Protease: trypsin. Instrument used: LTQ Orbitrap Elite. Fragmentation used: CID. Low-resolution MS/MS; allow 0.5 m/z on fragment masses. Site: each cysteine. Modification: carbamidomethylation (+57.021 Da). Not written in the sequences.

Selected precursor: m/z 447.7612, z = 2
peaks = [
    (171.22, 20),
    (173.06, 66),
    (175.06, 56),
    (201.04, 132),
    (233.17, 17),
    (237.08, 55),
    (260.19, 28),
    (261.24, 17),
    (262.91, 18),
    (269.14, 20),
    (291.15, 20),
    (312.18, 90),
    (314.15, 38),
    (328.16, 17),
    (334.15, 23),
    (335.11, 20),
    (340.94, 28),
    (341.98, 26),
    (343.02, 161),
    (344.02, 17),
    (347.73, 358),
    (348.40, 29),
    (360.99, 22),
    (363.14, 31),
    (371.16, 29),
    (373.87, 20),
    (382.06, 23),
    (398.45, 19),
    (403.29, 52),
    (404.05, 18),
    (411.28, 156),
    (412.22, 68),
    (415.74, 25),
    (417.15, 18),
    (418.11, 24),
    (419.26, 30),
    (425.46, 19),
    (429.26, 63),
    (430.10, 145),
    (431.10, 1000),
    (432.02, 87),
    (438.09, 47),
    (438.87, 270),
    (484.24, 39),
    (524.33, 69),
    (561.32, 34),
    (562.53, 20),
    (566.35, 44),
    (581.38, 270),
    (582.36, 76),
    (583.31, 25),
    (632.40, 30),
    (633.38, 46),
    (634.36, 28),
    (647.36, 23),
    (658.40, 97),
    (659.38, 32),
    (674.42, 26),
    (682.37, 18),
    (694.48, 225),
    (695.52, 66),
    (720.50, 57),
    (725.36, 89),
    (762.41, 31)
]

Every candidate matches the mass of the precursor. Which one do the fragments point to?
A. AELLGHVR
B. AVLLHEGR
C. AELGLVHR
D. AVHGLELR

The answer is C, AELGLVHR.

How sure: very strong
Explained peaks: 347.73 y6++, 438.87 prec-H2O++, 581.38 y5+, 694.48 y6+, 411.28 y3+, 201.04 b2+, 312.18 y2+, 582.36 y5+ M+1, 524.33 y4+, 173.06 a2+, 695.52 y6+ M+1, 720.50 b7+, 175.06 y1+, 484.24 b5+, 314.15 b3+, 371.16 b4+